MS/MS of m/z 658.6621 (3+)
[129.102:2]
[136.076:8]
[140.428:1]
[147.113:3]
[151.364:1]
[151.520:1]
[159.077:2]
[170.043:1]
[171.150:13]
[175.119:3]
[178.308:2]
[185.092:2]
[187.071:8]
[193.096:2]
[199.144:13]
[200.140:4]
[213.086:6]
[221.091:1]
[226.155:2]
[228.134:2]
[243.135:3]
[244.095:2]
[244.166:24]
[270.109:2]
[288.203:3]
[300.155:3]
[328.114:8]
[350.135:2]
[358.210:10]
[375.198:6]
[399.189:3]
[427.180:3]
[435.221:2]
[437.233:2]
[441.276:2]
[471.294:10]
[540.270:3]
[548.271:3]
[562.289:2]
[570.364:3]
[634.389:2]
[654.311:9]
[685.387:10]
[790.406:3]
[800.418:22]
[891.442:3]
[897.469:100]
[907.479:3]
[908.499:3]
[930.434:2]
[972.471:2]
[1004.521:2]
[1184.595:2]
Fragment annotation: y1+ +K = 147.113 | y2+ +P = 244.166 | y3+ +N = 358.210 | y4+ +L = 471.294 | y5+ +V = 570.364 | y6+ +D = 685.387 | y7+ +D = 800.418 | y8+ +P = 897.469 | y11+ +TGE = 1184.595 | b2+ +VV = 199.144 | b4+ +IE = 441.276 | b7+ +GYE = 790.406 | b8+ +T = 891.442 | y1-H2O+ = 129.102 | y2-H2O+ = 226.155 | a2+ = 171.150 | int TG = 159.077 | int PD-CO = 185.092 | int EG = 187.071 | int GY-CO = 193.096 | int LN-CO = 200.140 | int PD = 213.086 | int GY = 221.091 | int LN = 228.134 | int IE = 243.135 | int IEG = 300.155 | int PDD = 328.114 | int EGY = 350.135 | int PDDV = 427.180 | int PDDVL = 540.270 | int PDDVLN = 654.311 | Y immonium = 136.076
Sequence: VVIEGYETGEPDDVLNPK (high)
PTMs: none | Mass error: +0.8 ppm | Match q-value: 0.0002 | Precursor neutral mass: 1972.964 Da

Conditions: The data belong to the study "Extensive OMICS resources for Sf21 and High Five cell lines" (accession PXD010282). The study's record names Spodoptera frugiperda and Trichoplusia ni. Conditions of this sample: strain: High Five; material: cells; extract: tryptic peptides, high pH reversed-phase prefractionated; method: MaxQuant Andromeda peak list, HCD FTMS. The peptides result from digestion with trypsin. Processing: isotope clusters collapsed and converted to charge 1; other peaks left as measured.